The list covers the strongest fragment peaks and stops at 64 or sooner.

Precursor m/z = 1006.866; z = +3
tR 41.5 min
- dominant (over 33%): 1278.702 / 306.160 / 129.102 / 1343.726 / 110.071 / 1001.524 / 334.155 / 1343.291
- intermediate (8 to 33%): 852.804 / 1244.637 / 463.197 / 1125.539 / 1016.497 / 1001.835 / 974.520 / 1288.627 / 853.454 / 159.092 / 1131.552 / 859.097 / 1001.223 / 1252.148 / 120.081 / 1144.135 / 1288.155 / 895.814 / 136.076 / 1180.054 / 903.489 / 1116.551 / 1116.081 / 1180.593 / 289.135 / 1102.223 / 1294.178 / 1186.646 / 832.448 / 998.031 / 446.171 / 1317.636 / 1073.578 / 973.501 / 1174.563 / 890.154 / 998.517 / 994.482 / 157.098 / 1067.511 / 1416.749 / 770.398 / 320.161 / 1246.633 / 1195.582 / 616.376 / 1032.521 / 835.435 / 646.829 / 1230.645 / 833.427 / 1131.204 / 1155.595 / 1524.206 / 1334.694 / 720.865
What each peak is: y5 616.376, y7 832.448, y8 903.489, y9 974.520, y10 1073.578, y21^2 1144.135, y24^2 1278.702, y25^3 895.814, y26^2 1416.749, b2 334.155, b3 463.197, b17^2 973.501, y1-H2O 129.102, y25-NH3^2 1334.694, a2 306.160, Imm-F 120.081, Imm-W 159.092
First choice: WFEPTAGSLEAMRDLKLVAATDAERLK
Conf.: 90%
Mods: none
Chemical formula: C134H216N36O41S
Monoisotopic mass: 3017.5644 Da
Bond coverage: 9 of 26
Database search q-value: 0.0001
Species: Akkermansia muciniphila
Order taken from the database: P4-A6, G7-L17, T21-D22, A23-K27

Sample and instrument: Sample: Akkermansia muciniphila ATCC BAA-835. Sample conditions: strain: MucT (ATCC BAA-835); material: cells; medium: basal medium; treatment: vehicle control; time: 12 h. Protease for the digest: trypsin. Instrument used: Orbitrap Exploris 480. Fragmentation used: HCD.